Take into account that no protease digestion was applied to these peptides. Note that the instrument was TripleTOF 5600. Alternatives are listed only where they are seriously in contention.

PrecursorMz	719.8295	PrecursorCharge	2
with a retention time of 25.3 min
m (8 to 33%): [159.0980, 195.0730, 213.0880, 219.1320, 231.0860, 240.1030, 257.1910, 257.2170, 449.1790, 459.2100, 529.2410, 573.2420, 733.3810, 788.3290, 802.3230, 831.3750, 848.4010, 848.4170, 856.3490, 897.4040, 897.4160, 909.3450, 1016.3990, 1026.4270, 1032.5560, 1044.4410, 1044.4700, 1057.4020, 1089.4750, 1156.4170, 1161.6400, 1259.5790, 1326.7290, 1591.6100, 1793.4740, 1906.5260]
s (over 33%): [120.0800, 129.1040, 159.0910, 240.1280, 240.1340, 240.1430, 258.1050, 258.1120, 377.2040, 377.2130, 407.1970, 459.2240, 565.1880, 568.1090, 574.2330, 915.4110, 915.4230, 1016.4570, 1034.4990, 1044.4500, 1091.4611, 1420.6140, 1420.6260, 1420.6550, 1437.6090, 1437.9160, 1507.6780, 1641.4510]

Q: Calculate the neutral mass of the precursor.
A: Neutral mass = 2 × (m/z − 1.00728) = 1437.644 Da.

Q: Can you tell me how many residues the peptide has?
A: It contains 11 residues.

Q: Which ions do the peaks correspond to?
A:
- 120.08: Imm-F
- 159.09: Imm-W
- 258.11: b2
- 377.20: y3
- 529.24: internal WDNL
- 573.24: b4-H2O
- 574.23: b4-NH3
- 733.38: y6
- 802.32: b6-H2O
- 831.38: y7-NH3
- 848.40: y7
- 915.41: b7-H2O
- 1016.46: y8-H2O
- 1034.50: y8
- 1044.44: b8-H2O

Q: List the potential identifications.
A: QEFWDNLEKET (prob. 99%)